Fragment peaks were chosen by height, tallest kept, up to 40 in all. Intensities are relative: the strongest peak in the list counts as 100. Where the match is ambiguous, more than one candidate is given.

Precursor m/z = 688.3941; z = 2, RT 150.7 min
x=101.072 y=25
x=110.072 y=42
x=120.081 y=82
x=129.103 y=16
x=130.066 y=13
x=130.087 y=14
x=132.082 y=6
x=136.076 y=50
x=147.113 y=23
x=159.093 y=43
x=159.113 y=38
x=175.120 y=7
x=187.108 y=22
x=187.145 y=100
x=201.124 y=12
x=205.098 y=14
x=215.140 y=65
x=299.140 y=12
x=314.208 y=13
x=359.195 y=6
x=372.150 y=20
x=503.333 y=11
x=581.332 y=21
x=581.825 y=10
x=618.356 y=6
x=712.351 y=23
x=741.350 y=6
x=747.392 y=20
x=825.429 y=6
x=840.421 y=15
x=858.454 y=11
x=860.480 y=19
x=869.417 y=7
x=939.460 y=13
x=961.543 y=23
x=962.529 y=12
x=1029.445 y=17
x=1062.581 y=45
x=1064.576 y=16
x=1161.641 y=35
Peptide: TIVTTLQ[Deamidated]DSIRK - 0.99
Modifications: deamidation on Q7; Elemental formula: C59H106N16O21; Calculated mass: 1374.7718 Da; Explained intensity: 45%; Backbone bonds with an ion: 8 of 11; Source protein: Thrombospondin-1 (THBS1, P07996); Position in protein: 289-300; Species: Homo sapiens
Ions assigned:
147.113  y1
503.333  y4
618.356  y5
747.392  y6
860.480  y7
961.543  y8
1062.581  y9
1161.641  y10
581.332  y10^2+
215.140  b2
314.208  b3
129.103  y1-H2O
130.087  y1-NH3
187.145  a2
201.124  int(VT)

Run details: The material is from Homo sapiens. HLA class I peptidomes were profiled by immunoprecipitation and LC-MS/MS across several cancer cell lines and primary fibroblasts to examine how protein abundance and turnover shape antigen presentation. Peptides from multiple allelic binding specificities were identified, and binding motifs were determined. Sample conditions: material: cells; extract: HLA class I bound peptides (immunoprecipitation); fraction: SCX fraction 3. The fragments were produced by HCD.